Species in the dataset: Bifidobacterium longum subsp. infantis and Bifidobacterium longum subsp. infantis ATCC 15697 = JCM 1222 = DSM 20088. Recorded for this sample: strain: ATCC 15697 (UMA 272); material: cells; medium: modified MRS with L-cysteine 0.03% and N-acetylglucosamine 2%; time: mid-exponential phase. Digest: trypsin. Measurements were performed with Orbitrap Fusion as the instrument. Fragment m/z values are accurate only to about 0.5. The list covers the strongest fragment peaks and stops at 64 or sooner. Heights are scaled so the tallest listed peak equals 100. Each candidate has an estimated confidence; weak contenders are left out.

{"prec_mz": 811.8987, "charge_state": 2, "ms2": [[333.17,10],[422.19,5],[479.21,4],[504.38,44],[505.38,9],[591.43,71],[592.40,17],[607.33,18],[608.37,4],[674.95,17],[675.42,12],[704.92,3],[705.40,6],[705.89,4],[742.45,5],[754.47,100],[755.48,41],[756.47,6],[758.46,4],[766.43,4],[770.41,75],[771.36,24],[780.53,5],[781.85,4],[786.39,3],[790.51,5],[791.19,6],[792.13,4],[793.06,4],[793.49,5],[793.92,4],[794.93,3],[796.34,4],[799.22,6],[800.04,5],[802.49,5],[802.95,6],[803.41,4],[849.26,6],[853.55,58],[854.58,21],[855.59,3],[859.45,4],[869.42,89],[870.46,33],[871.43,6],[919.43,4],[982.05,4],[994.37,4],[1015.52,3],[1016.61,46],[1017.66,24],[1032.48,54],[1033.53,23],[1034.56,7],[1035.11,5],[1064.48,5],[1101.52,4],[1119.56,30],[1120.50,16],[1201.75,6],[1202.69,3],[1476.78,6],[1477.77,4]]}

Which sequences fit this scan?
[Gln->pyro-Glu]-QYFGQYVYSPLFK 0.99

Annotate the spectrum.
504.38: y4, 591.43: y5, 754.47: y6, 853.55: y7, 1016.61: y8, 1201.75: y10, 674.95: y11^2, 422.19: b3, 479.21: b4, 607.33: b5, 770.41: b6, 869.42: b7, 1032.48: b8, 1119.56: b9, 1476.78: b12, 1015.52: b8-NH3, 1101.52: b9-H2O, 742.45: a6, 802.95: precursor-H2O^2, 505.38: y4 13C, 592.40: y5 13C, 608.37: b5 13C, 755.48: y6 13C, 771.36: b6 13C, 854.58: y7 13C, 870.46: b7 13C, 1017.66: y8 13C, 1033.53: b8 13C, 1120.50: b9 13C, 1202.69: y10 13C, 1477.77: b12 13C

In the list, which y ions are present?
y4, y5, y6, y7, y8, y10 and y11.